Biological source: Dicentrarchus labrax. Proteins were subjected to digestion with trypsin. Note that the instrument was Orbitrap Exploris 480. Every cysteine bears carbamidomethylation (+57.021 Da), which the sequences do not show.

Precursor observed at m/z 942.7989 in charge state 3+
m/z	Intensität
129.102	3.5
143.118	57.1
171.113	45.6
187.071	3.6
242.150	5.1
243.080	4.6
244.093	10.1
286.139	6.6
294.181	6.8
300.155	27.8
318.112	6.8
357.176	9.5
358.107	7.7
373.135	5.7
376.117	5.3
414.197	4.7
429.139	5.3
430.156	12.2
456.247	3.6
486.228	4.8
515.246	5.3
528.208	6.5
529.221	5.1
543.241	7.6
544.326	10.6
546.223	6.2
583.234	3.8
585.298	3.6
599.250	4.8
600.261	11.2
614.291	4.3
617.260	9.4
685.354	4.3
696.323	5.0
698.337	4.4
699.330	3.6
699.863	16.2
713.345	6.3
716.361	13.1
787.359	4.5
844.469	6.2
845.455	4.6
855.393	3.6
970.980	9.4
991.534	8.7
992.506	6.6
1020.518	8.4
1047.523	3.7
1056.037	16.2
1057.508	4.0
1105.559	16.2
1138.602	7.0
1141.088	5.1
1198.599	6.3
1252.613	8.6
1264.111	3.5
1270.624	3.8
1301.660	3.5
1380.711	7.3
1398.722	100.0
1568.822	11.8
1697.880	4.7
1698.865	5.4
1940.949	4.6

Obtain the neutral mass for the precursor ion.
(m/z − 1.00728) × 3 = 2825.375 Da.

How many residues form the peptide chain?
Residue count: 25.

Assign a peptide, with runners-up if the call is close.
  GLEMDAVAVNEEGIPYFFKGDHLFK (0.99)

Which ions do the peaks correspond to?
y1-H2O 129.102
a2 143.118
b2 171.113
int(DA) 187.071
int(AVA) 242.150
int(NE) 244.093
int(DAV) 286.139
y2 294.181
b3 300.155
int(MDA) 318.112
int(DAVA) 357.176
int(EMD-H2O) 358.107
int(NEE) 373.135
int(EMD) 376.117
int(AVNE) 414.197
int(NEEG) 430.156
b5-H2O 528.208
y4 544.326
b5 546.223
b6-H2O 599.250
b6 617.260
y11^2 699.863
b8 787.359
y7 844.469
y16^2 970.980
y8 991.534
y17^2 1020.518
y18-NH3^2 1047.523
y18^2 1056.037
y19^2 1105.559
y9 1138.602
y20^2 1141.088
y21^2 1198.599
y22^2 1264.111
y10 1301.660
y11-H2O 1380.711
y11 1398.722
y13 1568.822
y14 1697.880
y16 1940.949

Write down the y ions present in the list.
y2, y4, y7, y8, y9, y10, y11, y13, y14, y16, y17, y18, y19, y20, y21 and y22.

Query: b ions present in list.
b2, b3, b5, b6 and b8.

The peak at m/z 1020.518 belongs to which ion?
m/z 1020.518, ion y17^2, the last 17 residues (VNEEGIPYFFKGDHLFK), charge 2+.

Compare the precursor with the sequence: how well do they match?
The error is +0.5 ppm, given a calculated m/z of 942.7984.